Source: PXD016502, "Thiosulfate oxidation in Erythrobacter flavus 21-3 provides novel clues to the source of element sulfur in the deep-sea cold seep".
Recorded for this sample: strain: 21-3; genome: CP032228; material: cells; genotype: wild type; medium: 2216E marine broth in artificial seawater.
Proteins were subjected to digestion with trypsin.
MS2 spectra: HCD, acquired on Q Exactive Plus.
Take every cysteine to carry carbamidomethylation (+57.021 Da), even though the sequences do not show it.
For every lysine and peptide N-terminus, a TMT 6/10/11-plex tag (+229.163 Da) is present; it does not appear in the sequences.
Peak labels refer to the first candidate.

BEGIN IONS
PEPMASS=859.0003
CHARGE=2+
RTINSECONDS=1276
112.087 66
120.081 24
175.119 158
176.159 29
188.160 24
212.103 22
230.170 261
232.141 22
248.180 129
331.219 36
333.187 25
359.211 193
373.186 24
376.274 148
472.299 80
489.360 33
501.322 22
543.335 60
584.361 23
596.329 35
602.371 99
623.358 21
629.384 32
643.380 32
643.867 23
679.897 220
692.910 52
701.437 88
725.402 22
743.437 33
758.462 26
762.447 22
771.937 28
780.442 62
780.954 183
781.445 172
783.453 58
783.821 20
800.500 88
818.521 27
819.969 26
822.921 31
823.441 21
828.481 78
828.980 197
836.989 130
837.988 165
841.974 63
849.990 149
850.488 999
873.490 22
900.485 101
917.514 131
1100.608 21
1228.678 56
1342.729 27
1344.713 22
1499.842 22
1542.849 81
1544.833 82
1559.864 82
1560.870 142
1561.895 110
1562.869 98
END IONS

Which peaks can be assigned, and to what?
ion	m/z
imm(R-NH3)	112.087
imm(F)	120.081
y1	175.119
tag ion	230.170
y2	232.141
a1	331.219
y3	333.187
b1	359.211
internal PFQ	373.186
b2	472.299
b3	543.335
y11^2	623.358
b9^2	643.380
y12^2	679.897
b10^2	692.910
b11^2	743.437
b12^2	771.937
b5-NH3	783.453
parent-H2O^2	849.990
parent-NH3^2	850.488
y8-NH3	900.485
y8	917.514
y11-NH3	1228.678

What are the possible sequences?
EIATRPFQLVTGR (99%)

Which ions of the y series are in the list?
y1, y2, y3, y8, y11 and y12.

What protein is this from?
S-(hydroxymethyl)glutathione dehydrogenase (adhC, A0A222ESM3), residues 296 to 308.

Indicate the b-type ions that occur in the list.
b1, b2, b3, b9, b10, b11 and b12.